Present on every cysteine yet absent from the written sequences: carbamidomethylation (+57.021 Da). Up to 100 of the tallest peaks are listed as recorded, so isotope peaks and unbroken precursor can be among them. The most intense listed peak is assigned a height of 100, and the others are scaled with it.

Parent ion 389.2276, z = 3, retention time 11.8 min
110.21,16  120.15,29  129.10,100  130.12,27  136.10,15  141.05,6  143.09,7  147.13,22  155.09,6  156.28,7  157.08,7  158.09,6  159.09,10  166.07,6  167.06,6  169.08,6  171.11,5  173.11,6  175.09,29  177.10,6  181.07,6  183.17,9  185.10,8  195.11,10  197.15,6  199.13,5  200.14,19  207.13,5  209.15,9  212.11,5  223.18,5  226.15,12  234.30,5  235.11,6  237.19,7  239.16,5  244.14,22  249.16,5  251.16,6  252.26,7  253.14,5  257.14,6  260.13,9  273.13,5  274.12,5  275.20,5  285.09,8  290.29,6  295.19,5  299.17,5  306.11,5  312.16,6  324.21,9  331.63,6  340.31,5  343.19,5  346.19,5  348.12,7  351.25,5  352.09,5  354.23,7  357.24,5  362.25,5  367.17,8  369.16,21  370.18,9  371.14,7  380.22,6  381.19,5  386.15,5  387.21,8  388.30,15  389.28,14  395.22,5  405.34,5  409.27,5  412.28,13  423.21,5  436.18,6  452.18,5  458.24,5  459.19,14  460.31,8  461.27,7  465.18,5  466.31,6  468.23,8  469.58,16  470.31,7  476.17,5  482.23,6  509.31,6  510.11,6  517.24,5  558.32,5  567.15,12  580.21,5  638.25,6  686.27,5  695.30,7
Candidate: NLKDHVAQLK
Assignment confidence: confident, 99%
Molecular formula: C51H88N16O15; Monoisotopic mass: 1164.6615 Da; Mass error: -0.5 ppm; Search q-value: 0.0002; Protein: Transcription factor Jra (Jra, P18289); Residues: 260-269; Measured neutral mass: 1164.661 Da; Order not shown by the fragments: N1-H5, A7-Q8
Peaks accounted for: [(129.10, "y1-H2O"), (147.13, "y1"), (200.14, "a2"), (110.21, "Imm-H"), (459.19, "y4"), (260.13, "y2"), (558.32, "y5")]

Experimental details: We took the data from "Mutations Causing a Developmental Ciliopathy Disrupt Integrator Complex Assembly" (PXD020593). The study's record names Drosophila melanogaster and Homo sapiens. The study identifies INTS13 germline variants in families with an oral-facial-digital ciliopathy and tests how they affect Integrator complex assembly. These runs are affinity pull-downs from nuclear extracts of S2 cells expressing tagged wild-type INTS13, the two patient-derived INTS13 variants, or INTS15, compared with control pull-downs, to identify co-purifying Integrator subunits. Conditions of this sample: strain: S2. Proteolysis was carried out with trypsin. Acquisition was done on Orbitrap Fusion. Fragment masses are of low resolution, good to about 0.5 m/z.